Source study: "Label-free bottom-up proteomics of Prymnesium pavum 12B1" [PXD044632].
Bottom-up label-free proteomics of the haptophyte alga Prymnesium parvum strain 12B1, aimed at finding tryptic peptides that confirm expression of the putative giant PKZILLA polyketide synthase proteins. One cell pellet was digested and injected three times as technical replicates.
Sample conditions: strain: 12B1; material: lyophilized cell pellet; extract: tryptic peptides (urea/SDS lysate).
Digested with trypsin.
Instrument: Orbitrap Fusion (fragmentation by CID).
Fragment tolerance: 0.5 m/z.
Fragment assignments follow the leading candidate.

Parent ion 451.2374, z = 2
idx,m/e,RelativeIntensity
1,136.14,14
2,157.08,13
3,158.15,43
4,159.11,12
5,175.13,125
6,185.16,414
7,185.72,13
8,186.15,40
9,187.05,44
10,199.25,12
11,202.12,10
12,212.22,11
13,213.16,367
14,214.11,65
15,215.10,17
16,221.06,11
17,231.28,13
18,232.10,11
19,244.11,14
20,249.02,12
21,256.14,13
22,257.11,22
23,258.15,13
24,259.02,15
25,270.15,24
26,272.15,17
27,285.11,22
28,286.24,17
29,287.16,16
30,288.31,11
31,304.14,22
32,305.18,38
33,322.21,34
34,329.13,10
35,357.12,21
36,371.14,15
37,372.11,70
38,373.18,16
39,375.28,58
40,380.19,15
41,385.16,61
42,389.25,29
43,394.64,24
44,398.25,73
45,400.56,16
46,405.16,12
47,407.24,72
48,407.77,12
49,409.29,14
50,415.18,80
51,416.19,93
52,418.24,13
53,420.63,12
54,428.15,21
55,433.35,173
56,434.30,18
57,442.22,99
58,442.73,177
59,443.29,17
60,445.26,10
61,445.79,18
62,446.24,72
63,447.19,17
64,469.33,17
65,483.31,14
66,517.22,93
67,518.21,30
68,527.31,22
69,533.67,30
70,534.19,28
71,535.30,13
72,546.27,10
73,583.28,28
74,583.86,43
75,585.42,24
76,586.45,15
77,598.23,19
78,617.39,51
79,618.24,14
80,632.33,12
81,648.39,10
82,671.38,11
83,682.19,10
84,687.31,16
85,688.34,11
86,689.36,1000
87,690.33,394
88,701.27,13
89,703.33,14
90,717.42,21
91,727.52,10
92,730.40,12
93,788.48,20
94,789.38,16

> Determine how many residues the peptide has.
The peptide has 9 residues.

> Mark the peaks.
y1 +R at 175.13, y2 +E at 304.14, y3 +A at 375.28, y4 +A at 446.24, y5 +A at 517.22, y7 +GD at 689.36, b2 +LV at 213.16, b3 +G at 270.15, b4 +D at 385.16, b6 +AA at 527.31, y1-NH3 at 158.15, a2 at 185.16, prec-H2O++ at 442.22, y4 isotope at 447.19, y5 isotope at 518.21, y7 isotope at 690.33

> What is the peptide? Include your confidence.
LVGDAAAER
Probability: 0.99
Could also be: -